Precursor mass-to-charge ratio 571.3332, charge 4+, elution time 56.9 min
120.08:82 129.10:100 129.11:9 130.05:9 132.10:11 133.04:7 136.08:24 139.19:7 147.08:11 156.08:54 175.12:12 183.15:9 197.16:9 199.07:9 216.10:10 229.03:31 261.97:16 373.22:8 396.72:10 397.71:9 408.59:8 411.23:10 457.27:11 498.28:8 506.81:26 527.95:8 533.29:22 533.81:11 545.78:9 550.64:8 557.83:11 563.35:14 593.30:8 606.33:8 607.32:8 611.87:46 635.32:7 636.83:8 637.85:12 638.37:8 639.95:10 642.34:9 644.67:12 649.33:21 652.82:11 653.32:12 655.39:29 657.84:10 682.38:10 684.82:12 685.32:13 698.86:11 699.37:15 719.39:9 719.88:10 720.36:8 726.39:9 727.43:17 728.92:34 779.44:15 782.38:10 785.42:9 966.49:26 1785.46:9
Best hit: KLLGNQATFSPIVTVEPRRR (strong)
Mods: none
Precursor error: +0.8 ppm
Bonds covered: 8 of 19
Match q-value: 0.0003
Protein match: Ankyrin-1 (ANK1, P16157)
Organism: Homo sapiens
Measured neutral mass: 2281.304 Da
Order taken from the database: K1-A7, T14-R19
Peak assignments: 175.12: y1; 457.27: y7(2+); 506.81: y8(2+); 563.35: y9(2+); 611.87: y10(2+); 655.39: y11(2+); 728.92: y12(2+); 779.44: y13(2+); 120.08: immonium F

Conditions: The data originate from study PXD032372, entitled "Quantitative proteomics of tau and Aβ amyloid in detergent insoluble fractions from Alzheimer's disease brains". In terms of species, the sample is from Homo sapiens. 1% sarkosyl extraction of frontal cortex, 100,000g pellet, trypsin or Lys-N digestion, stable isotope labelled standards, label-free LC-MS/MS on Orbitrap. Sample conditions: material: frontal cortex; clinical group: Alzheimer's disease. The proteins had been digested by Lys-N. The measurements used Orbitrap Eclipse as the mass spectrometer and HCD for fragmentation.